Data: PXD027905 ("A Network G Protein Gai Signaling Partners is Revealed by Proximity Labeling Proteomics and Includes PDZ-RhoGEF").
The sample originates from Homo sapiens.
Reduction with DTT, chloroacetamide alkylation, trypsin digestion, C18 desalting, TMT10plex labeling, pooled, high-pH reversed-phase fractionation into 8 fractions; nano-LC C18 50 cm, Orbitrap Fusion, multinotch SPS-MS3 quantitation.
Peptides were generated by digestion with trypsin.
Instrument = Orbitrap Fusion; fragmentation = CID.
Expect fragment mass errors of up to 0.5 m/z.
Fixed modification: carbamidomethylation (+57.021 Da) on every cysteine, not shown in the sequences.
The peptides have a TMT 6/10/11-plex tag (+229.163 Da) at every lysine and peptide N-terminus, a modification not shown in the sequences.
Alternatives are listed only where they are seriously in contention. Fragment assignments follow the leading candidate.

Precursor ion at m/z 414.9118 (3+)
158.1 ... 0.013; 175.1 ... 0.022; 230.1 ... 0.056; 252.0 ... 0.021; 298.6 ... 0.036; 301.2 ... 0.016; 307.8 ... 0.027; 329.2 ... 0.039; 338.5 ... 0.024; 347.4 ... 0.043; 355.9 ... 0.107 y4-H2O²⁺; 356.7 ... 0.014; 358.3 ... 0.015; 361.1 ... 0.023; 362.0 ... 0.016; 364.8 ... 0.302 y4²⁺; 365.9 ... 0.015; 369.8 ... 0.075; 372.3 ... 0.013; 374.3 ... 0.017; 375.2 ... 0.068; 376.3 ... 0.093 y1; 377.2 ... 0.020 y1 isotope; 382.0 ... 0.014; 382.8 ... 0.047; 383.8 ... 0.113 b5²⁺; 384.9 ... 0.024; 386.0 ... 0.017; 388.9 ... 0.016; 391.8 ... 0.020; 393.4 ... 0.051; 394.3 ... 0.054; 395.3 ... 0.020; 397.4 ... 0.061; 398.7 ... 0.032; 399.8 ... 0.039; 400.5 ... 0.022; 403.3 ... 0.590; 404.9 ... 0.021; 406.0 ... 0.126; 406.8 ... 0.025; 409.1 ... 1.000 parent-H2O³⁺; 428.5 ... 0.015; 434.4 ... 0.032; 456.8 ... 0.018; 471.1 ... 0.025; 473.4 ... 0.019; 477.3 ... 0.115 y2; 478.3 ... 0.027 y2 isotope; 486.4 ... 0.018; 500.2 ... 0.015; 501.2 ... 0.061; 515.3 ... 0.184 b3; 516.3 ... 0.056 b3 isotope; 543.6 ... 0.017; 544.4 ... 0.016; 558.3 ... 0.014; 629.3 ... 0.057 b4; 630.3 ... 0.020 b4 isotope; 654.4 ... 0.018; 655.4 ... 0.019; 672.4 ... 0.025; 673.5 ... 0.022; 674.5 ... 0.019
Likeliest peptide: GIDNHTK
Chance of being right: 0.99
Precursor mass error: +0.2 ppm; Intensity explained: 50%; Bond coverage: 4 of 6; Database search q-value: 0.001; Protein: Serine/threonine-protein kinase 25 (STK25, O00506); Protein positions: 37-43